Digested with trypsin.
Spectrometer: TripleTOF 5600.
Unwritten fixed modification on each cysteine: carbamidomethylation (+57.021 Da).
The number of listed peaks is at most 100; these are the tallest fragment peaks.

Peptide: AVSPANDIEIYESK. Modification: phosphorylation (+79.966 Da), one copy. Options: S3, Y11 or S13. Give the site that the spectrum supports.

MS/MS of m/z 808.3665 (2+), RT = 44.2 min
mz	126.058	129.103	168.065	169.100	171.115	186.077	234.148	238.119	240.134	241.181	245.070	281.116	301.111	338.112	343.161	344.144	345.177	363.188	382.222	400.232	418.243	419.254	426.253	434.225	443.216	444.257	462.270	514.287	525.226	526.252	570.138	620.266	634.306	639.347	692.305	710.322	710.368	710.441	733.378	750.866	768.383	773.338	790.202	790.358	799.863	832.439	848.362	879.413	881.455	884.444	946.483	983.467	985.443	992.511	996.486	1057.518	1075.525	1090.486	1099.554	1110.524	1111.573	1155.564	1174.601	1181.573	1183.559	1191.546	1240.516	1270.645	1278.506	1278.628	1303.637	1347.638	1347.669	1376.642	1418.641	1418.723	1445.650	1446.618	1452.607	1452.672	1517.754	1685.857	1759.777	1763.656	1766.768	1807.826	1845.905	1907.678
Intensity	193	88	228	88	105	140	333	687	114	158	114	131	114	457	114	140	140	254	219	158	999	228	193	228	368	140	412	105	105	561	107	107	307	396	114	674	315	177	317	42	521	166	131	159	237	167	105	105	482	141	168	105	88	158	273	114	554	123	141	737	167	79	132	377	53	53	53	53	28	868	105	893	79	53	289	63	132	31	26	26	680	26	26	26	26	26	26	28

Localization to S3 is in line with y4+ at 526.252, y9+ at 1110.524 and y11+ at 1278.628; localization to Y11 is not. There is a fit between y4+ at 526.252, y9+ at 1110.524 and y11+ at 1278.628 and S3, and none between y4+ at 526.252, y9+ at 1110.524 and y11+ at 1278.628 and S13. The site of modification is S3; the peptide is AVS[Phospho]PANDIEIYESK.

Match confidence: 0.99
Ions assigned:
1347.638: y12-H3PO4+
1278.628: y11+
1110.524: y9+
526.252: y4+
768.383: y6+
881.455: y7+
338.112: b3+
639.347: y5+
1181.573: y10+
234.148: y2+
996.486: y8+
363.188: y3+
799.863: p-NH3++
992.511: b10-H3PO4+
345.177: y3-H2O+
1090.486: b10+
240.134: b3-H3PO4+
343.161: internal NDI
848.362: b8+
171.115: b2+
879.413: b9-H3PO4+
129.103: y1-H2O+
1155.564: b11-H3PO4+
1452.607: b13-NH3+
Probably mixed in: VVDEVENVVEASAEK, 2+, precursor 808.90. Ions: y4+ 434.225, b4+ 443.216, y6+ 634.306, y7+ 733.378, y8+ 832.439, b8+ 884.444, y9+ 946.483, y10+ 1075.525, y11+ 1174.601, y12+ 1303.637